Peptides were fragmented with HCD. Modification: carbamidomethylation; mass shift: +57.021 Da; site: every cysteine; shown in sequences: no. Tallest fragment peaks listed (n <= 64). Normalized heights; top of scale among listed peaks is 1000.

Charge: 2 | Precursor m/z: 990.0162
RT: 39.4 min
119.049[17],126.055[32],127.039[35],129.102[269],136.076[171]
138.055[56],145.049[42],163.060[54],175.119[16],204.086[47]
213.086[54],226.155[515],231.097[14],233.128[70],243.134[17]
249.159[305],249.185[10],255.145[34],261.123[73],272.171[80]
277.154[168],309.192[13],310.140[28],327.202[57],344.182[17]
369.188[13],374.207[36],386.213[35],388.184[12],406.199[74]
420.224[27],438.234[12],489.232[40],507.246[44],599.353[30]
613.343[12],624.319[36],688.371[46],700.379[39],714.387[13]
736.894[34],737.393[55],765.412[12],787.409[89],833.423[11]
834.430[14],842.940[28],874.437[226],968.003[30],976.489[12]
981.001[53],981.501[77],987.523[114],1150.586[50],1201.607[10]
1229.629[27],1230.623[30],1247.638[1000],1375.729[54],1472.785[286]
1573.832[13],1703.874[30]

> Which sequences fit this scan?
YLETPKPYISSSNLNPR
ID confidence: 99%

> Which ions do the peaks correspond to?
  1247.638 y11+
  226.155 int. PK
  249.159 a2+
  1472.785 y13+
  874.437 y8+
  136.076 immonium Y
  277.154 b2+
  987.523 y9+
  787.409 y7+
  272.171 y2+
  981.501 parent-NH3++
  406.199 b3+
  261.123 int. PY
  233.128 int. PY-CO
  327.202 int. TPK
  737.393 y13++ iso1
  213.086 int. ET-H2O
  1375.729 y12+
  981.001 parent-H2O++
  1150.586 y10+
  688.371 y12++
  507.246 b4+
  489.232 b4-H2O+
  700.379 y6+
  374.207 int. PYI
  624.319 y11++
  386.213 y3+
  255.145 y2-NH3+
  736.894 y13++
  1230.623 y11-NH3+
  599.353 int. PKPYI
  842.940 y15-H2O++
  1229.629 y11-H2O+
  344.182 int. LET
  243.134 int. LE
  175.119 y1+
  231.097 int. ET
  1573.832 y14+
  309.192 int. TPK-H2O
  714.387 b6-H2O+
  369.188 y3-NH3+
  613.343 y5+
  388.184 b3-H2O+

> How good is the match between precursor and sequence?
Against the calculated m/z of 990.0153, the error is +0.9 ppm.

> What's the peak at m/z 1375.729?
m/z 1375.729 is labelled y12+, which refers to the last 12 residues (KPYISSSNLNPR), charge 1+.